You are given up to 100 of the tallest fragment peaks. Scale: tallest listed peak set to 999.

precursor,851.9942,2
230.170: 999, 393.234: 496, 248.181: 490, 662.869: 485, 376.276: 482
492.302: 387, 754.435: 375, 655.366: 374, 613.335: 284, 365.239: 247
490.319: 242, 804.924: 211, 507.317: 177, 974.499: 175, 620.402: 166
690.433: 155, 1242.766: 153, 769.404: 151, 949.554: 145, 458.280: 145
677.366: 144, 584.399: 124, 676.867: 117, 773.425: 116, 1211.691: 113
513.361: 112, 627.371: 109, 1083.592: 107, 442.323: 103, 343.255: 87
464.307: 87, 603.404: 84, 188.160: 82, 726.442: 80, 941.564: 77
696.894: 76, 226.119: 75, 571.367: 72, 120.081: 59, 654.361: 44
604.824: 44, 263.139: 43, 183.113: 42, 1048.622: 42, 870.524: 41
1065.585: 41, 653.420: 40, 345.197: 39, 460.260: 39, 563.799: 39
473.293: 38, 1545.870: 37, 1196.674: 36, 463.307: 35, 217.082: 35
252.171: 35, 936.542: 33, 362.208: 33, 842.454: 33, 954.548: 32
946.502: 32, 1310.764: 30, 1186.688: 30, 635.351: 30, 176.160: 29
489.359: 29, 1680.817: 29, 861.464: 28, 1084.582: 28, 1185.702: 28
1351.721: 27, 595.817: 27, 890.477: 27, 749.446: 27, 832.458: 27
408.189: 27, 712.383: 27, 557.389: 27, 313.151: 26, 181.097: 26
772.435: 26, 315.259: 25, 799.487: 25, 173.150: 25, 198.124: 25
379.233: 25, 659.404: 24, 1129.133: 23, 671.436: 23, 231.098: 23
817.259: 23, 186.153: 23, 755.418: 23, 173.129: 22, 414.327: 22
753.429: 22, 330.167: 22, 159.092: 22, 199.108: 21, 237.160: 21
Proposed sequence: (+229.16)-YVYVVTELMK(+229.16)
Assignment confidence: 0.99
Mods: a TMT 6/10/11-plex tag on the N-terminus and a TMT 6/10/11-plex tag on K10
Elemental formula: C75[13C]8H133N13[15N]2O20S
Calculated mass: 1701.9781 Da
Matched intensity: 46%
Backbone bonds with an ion: 8 of 9
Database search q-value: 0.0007
Measured neutral mass: 1701.974 Da
Order taken from the database: V5-T6
Fragment assignments:
376.276,y1
507.317,y2
620.402,y3
749.446,y4
949.554,y6
1048.622,y7
1211.691,y8
1310.764,y9
393.234,b1
492.302,b2
655.366,b3
754.435,b4
954.548,b6
1083.592,b7
1196.674,b8
936.542,b6-H2O
1065.585,b7-H2O
365.239,a1
464.307,a2
627.371,a3
726.442,a4
330.167,int VTE
362.208,int VYV
230.170,intact tag

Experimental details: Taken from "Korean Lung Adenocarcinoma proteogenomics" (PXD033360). Source organism: Homo sapiens. Sample details: material: lung tissue; clinical group: never-smoker lung adenocarcinoma without EGFR or ALK alteration; extract: tryptic peptides, high-pH reversed-phase fraction, global proteome; fraction: 20. The digestion used trypsin. MS instrument: Q Exactive | fragmentation: HCD.